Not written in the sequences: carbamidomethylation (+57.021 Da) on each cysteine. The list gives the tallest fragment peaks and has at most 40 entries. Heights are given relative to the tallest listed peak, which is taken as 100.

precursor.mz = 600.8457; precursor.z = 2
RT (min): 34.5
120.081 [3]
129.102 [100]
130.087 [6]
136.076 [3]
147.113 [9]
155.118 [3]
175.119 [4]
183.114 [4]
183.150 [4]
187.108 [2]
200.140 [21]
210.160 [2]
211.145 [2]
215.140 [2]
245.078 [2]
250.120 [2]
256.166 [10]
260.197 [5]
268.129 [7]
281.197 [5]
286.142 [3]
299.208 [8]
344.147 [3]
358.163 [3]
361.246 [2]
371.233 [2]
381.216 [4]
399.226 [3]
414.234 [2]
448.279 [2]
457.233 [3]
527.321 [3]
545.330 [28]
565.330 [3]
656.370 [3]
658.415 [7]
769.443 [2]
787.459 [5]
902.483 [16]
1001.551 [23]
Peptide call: AKVDELPSTIK
Probability correct: 99%
Formula: C53H93N13O18 | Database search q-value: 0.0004 | Neutral mass: 1199.677 Da | Stretches of unproven order: none
Interpreted peaks: y(1)-H2O (129.102); y(5) (545.330); y(9) (1001.551); b(2) (200.140); y(8) (902.483); y(1) (147.113); b(3) (299.208); internal PST-H2O (268.129); y(6) (658.415); y(1)-NH3 (130.087); y(7) (787.459); b(3)-H2O (281.197); y(2) (260.197); b(2)-NH3 (183.114); internal LP-CO (183.150); internal VDE (344.147); y(10)^2 (565.330); y(5)-H2O (527.321); internal LPST (399.226); internal PST (286.142); internal DEL (358.163); internal VDEL (457.233); y(3) (361.246); internal LP (211.145); internal TI (215.140); y(7)-H2O (769.443); b(4) (414.234); internal DE (245.078); y(4) (448.279)

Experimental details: Proteolytic enzyme: trypsin. Peptides were fragmented with HCD and the spectra were recorded on Q Exactive.